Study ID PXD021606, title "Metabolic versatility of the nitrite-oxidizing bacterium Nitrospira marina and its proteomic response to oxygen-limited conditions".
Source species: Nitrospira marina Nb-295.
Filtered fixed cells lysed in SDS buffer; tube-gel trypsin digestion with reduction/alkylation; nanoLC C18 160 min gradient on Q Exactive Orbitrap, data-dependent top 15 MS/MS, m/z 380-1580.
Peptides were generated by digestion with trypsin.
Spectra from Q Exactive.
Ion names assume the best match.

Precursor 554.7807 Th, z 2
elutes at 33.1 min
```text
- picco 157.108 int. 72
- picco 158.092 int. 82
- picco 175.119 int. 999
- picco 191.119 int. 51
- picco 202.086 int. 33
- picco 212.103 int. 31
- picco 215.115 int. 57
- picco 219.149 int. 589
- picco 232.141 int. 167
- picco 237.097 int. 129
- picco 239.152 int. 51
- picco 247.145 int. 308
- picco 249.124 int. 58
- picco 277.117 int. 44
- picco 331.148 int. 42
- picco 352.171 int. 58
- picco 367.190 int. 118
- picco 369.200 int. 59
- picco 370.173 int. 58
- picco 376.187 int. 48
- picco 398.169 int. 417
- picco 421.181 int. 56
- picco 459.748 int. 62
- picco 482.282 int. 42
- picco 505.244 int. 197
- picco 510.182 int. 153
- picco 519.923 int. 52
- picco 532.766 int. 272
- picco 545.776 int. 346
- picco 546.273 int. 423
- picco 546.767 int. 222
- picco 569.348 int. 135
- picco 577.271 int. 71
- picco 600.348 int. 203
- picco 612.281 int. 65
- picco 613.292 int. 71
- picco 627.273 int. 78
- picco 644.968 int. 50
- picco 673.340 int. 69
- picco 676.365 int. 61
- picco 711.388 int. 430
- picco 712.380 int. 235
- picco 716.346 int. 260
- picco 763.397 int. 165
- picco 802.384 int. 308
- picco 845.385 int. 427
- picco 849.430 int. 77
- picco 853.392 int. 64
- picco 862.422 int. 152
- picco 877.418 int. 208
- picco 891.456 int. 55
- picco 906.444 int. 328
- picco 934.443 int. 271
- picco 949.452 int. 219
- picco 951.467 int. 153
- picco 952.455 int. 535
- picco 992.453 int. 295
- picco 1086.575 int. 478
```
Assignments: 157.108 y1-H2O | 158.092 y1-NH3 | 175.119 y1 | 215.115 y2-NH3 | 219.149 a2 | 232.141 y2 | 247.145 b2 | 352.171 y3-NH3 | 369.200 y3 | 370.173 a3 | 398.169 b3 | 482.282 y4 | 505.244 y8++ | 545.776 precursor-H2O++ | 546.273 precursor-NH3++ | 627.273 b5 | 711.388 y6 | 845.385 y7-NH3 | 862.422 y7 | 877.418 b7 | 906.444 a8 | 934.443 b8 | 992.453 y8-NH3
Peptide matches:
- VFETQIHGR and a sodium ion in place of a proton (+21.982 Da), position not fixed by the fragments (confidence 90%)
Protein match: Nitrite oxidoreductase beta subunit (nxrB, U6BKS5); Protein positions: 369-377